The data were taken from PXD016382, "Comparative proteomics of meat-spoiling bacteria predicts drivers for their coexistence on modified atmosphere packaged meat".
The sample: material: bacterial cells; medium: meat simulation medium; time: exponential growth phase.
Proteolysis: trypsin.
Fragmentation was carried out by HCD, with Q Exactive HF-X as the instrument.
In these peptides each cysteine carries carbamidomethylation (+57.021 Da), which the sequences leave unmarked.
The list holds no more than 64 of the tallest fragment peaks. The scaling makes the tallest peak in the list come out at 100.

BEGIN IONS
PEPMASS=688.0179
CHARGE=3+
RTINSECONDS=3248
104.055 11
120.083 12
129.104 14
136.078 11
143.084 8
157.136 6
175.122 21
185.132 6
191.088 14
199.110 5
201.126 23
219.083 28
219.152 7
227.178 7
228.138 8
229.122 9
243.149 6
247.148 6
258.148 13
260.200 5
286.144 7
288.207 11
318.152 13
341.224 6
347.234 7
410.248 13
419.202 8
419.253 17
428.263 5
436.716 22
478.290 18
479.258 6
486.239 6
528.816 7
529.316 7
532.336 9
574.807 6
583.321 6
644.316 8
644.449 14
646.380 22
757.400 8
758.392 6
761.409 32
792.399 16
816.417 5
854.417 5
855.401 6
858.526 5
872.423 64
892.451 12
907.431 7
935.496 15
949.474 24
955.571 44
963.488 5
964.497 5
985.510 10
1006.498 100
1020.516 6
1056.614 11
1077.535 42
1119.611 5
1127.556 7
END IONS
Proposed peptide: NKNETGIDIAGGMDNLMLR, very strong, 99%
Formula: C84H144N26O30S2
Precursor error: +16.3 ppm
Share of listed intensity explained: 56%
Cleavages seen: 14 of 18
Protein match: GTP pyrophosphokinase (rsh, A0A1D2KV69)
Neutral mass: 2061.032 Da
Matched peaks:
* 104.055 = imm(M)
* 157.136 = IA-CO internal
* 175.122 = y(1)+
* 185.132 = IA internal
* 201.126 = ID-CO internal
* 228.138 = NL internal
* 229.122 = ID internal
* 243.149 = b(2)+
* 286.144 = GID internal
* 288.207 = y(2)+
* 419.253 = y(3)+
* 436.716 = b(8)++
* 486.239 = b(4)+
* 532.336 = y(4)+
* 644.316 = y(12)-H2O++
* 646.380 = y(5)+
* 757.400 = b(7)+
* 761.409 = y(6)+
* 854.417 = b(8)-H2O+
* 855.401 = b(8)-NH3+
* 872.423 = b(8)+
* 892.451 = y(7)+
* 949.474 = y(8)+
* 985.510 = b(9)+
* 1006.498 = y(9)+
* 1077.535 = y(10)+
Probable second peptide in the scan: SMVTPSGIDVLVR/2 at m/z 687.39, with b(2)+ 219.083, b(3)+ 318.152, b(4)+ 419.202, y(9)+ 955.571, y(10)+ 1056.614